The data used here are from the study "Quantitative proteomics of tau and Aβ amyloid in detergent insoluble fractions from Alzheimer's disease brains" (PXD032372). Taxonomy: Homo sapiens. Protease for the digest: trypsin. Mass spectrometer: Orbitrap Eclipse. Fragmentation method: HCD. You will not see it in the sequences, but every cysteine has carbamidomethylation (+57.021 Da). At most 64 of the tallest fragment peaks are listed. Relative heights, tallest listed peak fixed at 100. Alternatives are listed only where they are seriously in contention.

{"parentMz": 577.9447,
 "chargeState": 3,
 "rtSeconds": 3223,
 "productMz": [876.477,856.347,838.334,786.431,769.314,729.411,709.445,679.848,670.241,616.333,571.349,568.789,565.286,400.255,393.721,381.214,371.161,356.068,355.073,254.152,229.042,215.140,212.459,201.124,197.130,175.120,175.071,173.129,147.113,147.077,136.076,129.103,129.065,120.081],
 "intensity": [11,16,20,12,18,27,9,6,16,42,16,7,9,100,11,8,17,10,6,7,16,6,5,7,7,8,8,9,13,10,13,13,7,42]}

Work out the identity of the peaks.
[(147.113, "y1 +K"), (400.255, "y4 +PGV"), (616.333, "y6 +TD"), (729.411, "y7 +I"), (876.477, "y8 +F"), (175.071, "b2 +SS"), (670.241, "b6"), (769.314, "b7 +V"), (856.347, "b8 +S"), (129.103, "y1-H2O"), (838.334, "b8-H2O"), (147.077, "a2"), (197.130, "internal IT-H2O"), (215.140, "internal IT"), (254.152, "internal PGV"), (120.081, "Imm-F")]

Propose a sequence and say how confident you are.
SSEHDNVSFITDPGVK
Estimated probability: 0.99